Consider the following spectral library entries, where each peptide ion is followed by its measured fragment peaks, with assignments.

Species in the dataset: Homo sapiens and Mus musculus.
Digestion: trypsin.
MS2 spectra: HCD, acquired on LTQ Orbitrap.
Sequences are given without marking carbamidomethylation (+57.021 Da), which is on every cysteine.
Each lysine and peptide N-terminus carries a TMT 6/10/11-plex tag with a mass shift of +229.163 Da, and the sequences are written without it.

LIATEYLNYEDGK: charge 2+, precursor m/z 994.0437
136.075 / 47 Imm-Y
173.149 / 54
175.119 / 21
176.159 / 33
178.341 / 19
178.345 / 118
178.352 / 100
185.128 / 18 internal-IA
186.152 / 59
188.159 / 77
229.166 / 24
230.170 / 999 intact tag
231.097 / 24 internal-TE
248.180 / 17
265.118 / 17
268.165 / 16
279.177 / 18
284.124 / 35
301.244 / 16
315.259 / 316 a1
342.270 / 31
343.254 / 573 b1
376.276 / 75 y1
391.197 / 17 internal-YLN
393.233 / 37
428.343 / 80 a2
433.296 / 407 y2
455.354 / 19
456.338 / 303 b2
465.197 / 20 internal-ATEY
499.379 / 29 a3
521.291 / 53
527.375 / 197 b3
548.323 / 102 y3
584.396 / 34
600.426 / 35 a4
610.409 / 26 b4-H2O
619.346 / 19
628.422 / 122 b4
644.380 / 42
659.354 / 30 y4-H2O
677.365 / 59 y4
704.434 / 27
729.468 / 62 a5
732.429 / 22
739.452 / 45 b5-H2O
757.464 / 195 b5
789.398 / 26
790.151 / 26
840.427 / 52 y5
857.491 / 24
893.535 / 36
920.525 / 110 b6
937.444 / 20 y6-NH3
954.469 / 52 y6
955.474 / 53 y6 isotope
1033.608 / 21 b7
1034.616 / 32
1067.552 / 39 y7
1148.653 / 39
1230.611 / 18 y8
1231.619 / 21 y8 isotope
1519.259 / 16
1645.811 / 18
Confidence in the match: probable
Close rivals: IIATEYLNYEDGK - unlikely

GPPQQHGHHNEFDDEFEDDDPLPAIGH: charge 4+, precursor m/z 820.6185
110.071 / 226 Imm-H
120.081 / 317 Imm-F
141.102 / 69
156.077 / 249 y1
169.097 / 133
175.119 / 172
178.345 / 238
178.352 / 233
183.149 / 114
195.087 / 95 y2-H2O
211.144 / 63
213.098 / 299 y2
230.170 / 531 intact tag
248.180 / 124
282.181 / 72 internal-LPA
287.191 / 125 b1
326.182 / 110 y3
345.196 / 67
376.276 / 246
384.244 / 69 b2
388.109 / 65
404.234 / 78
483.905 / 59
494.271 / 318 y5
520.782 / 79
534.780 / 61 b8++
535.281 / 65 b8++ isotope
537.156 / 87
562.318 / 69
563.322 / 153
570.380 / 71
573.306 / 55
574.303 / 57
589.311 / 76
590.313 / 243
591.317 / 509
609.354 / 120 b4
609.611 / 64
660.330 / 59 b10++
660.831 / 63 b10++ isotope
662.390 / 168
687.388 / 56
689.382 / 169
690.384 / 999
704.406 / 60 y7
706.351 / 56
724.851 / 60 b11++
725.352 / 81 b11++ isotope
737.413 / 157 b5
793.429 / 106
815.444 / 70
825.424 / 58
853.418 / 151
874.467 / 69 b6
896.459 / 109
913.913 / 134
931.492 / 74 b7
955.416 / 56
957.477 / 331
958.539 / 139
1042.570 / 56
1297.602 / 105
1483.665 / 78
1486.679 / 67
Confidence in the match: probable

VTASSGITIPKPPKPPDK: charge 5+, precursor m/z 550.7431
110.071 / 24
143.118 / 27
178.346 / 51
178.353 / 31
187.144 / 98 internal-IT-CO
215.139 / 31 internal-IT
230.170 / 248 intact tag
254.149 / 34 internal-GIT-H2O
272.160 / 22 internal-GIT
301.243 / 23 a1
320.186 / 64
329.238 / 65 b1
341.182 / 21
343.208 / 37 y4++
348.698 / 21
357.703 / 45
376.276 / 143 y1
386.260 / 373
412.275 / 29 b2-H2O
412.928 / 55 y7+++
427.323 / 33 internal-PK-CO
430.286 / 99 b2
433.297 / 28
455.318 / 193 internal-PK
464.768 / 31
473.328 / 25 a3
473.774 / 57
483.312 / 34 b3-H2O
489.847 / 22
501.323 / 124 b3
503.844 / 137
521.836 / 38 y5++
532.015 / 31 y8+++
552.370 / 70 internal-PKP
564.031 / 46
564.365 / 999 y9+++
570.362 / 72 y6++
576.804 / 21
588.355 / 172 b4
602.060 / 66 y10+++
618.387 / 22
618.888 / 488 y7++
635.742 / 116 y11+++
647.392 / 20 a5
657.376 / 41 b5-H2O
658.410 / 36
669.449 / 28 internal-TIPK
675.386 / 103 b5
685.407 / 287 y4
696.387 / 22
704.413 / 21 a6
714.398 / 79 b6-H2O
732.408 / 471 b6
766.983 / 23
767.481 / 82
817.497 / 34 a7
835.453 / 27
845.492 / 89 b7
846.043 / 60 y9++
861.501 / 38 internal-PPKPPD
928.529 / 150 b8-H2O
946.539 / 70 b8
1079.644 / 51
1236.769 / 58 y7
Confidence in the match: confident

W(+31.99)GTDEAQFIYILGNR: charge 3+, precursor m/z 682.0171
110.071 / 491
120.081 / 759 Imm-F
136.076 / 272 Imm-Y
157.097 / 86
158.092 / 121 y1-NH3
175.119 / 421 y1
178.346 / 189
178.353 / 95
199.180 / 80 internal-IL-CO
200.102 / 96 internal-AQ
227.175 / 91 internal-IL
230.170 / 693 intact tag
233.164 / 107
245.076 / 105 internal-DE
248.180 / 366
249.159 / 206 internal-IY-CO
251.150 / 119
272.135 / 85 y2-NH3
274.187 / 145
277.154 / 188 internal-IY
295.140 / 86
329.156 / 103 y3-NH3
334.196 / 143
343.254 / 95
346.183 / 320 y3
376.276 / 340
414.291 / 94
433.297 / 228
442.240 / 121 y4-NH3
448.239 / 437 b1
459.267 / 343 y4
477.323 / 89
516.314 / 114
527.375 / 87
552.321 / 233
572.351 / 343 y5
602.843 / 140
606.307 / 116 b3
618.283 / 84
629.397 / 176
632.396 / 101
640.458 / 96
659.386 / 125
660.339 / 232
703.323 / 115 b4-H2O
721.334 / 634 b4
723.907 / 222
735.413 / 999 y6
766.456 / 100
773.423 / 137
822.382 / 148 a5
832.367 / 81 b5-H2O
841.429 / 81
848.497 / 390 y7
850.377 / 906 b5
879.467 / 81
893.419 / 79 a6
921.414 / 470 b6
938.439 / 102
995.565 / 319 y8
1021.476 / 133 a7
1049.473 / 726 b7
1113.578 / 85
1196.540 / 192 b8
Confidence in the match: probable